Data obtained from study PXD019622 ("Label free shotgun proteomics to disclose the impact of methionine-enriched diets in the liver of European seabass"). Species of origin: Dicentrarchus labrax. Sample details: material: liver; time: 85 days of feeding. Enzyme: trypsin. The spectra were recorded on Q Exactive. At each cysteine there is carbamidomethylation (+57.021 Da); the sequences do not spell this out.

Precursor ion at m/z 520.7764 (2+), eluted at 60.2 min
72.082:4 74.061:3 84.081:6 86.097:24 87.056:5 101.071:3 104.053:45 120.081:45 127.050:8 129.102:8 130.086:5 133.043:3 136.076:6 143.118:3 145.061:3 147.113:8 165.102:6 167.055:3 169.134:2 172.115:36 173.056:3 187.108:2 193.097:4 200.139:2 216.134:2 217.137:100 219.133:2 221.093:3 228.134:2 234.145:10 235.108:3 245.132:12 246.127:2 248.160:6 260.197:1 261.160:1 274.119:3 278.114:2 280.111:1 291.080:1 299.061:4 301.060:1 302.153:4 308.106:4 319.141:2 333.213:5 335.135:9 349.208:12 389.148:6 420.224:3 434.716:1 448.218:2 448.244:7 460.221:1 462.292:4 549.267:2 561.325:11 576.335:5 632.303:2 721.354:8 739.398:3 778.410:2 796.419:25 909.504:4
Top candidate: MLGYNLTTK (0.99)
Elemental formula: C46H77N11O14S; Precursor mass error: +1.0 ppm; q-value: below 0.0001; Protein: Succinate--CoA ligase [GDP-forming] subunit beta, mitochondrial (SUCLG2, A0A8P4GB30); Neutral mass: 1039.538 Da; Order not fixed by the main ion series: none
Peak labels:
ion	m/z
a2	217.137
imm M	104.053
y7	796.419
imm L/I	86.097
y3	349.208
b2	245.132
int GYN	335.135
y1	147.113
y1-H2O	129.102
imm Y	136.076
imm K-NH3	84.081
y2	248.160
imm N	87.056
y5	576.335
y1-NH3	130.086
y8	909.504
int GY-CO	193.097
b3	302.153
y4	462.292
imm T	74.061
y6	739.398
int GY	221.093
int NL	228.134
int LGYN	448.218
int YN	278.114
y7-H2O	778.410
int NL-CO	200.139
Another precursor seems to contribute: GDFCIDVSK/2 at m/z 520.74, with b2 173.056, y2 234.145, y3 333.213, y4 448.244, y5 561.325, y6 721.354